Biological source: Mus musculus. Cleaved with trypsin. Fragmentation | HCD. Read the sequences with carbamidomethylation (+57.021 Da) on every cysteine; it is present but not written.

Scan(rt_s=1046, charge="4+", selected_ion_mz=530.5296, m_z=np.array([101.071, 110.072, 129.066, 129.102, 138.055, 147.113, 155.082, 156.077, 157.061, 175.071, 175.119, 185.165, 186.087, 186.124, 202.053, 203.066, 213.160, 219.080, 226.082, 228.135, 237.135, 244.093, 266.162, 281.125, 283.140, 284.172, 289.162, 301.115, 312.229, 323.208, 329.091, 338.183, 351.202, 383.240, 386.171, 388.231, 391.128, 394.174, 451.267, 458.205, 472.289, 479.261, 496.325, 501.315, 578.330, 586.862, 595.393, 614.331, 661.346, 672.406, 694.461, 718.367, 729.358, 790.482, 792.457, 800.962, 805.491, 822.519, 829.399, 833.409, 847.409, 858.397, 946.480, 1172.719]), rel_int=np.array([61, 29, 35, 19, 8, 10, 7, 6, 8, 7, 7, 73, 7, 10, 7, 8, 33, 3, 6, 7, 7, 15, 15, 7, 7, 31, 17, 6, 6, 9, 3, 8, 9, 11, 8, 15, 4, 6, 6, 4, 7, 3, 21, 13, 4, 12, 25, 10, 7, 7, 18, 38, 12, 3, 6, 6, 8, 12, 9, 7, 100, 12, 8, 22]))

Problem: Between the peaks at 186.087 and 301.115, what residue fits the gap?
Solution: The gap equals 115.028 and corresponds to aspartate (D), which has a residue mass of 115.027.

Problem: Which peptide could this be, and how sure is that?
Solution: GAGDAM[Oxidation]ENGKPGPVQVVLVHK (confident, 99%)

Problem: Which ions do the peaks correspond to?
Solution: 147.113 (y(1)), 284.172 (y(2)), 383.240 (y(3)), 496.325 (y(4)), 595.393 (y(5)), 694.461 (y(6)), 822.519 (y(7)), 1172.719 (y(11)), 586.862 (y(11)^2+), 800.962 (y(15)^2+), 129.066 (b(2)), 186.087 (b(3)), 301.115 (b(4)), 129.102 (y(1)-H2O), 266.162 (y(2)-H2O), 805.491 (y(7)-NH3), 501.315 (y(9)-NH3^2+), 792.457 (y(15)-NH3^2+), 101.071 (a(2)), 244.093 (int(AGD)), 312.229 (int(VVL)), 351.202 (int(PGPV)), 391.128 (int(M[Oxidation]EN)), 479.261 (int(PGPVQ)), 578.330 (int(PGPVQV)), 110.072 (Imm-H)

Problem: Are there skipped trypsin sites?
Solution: Missed cleavages: none.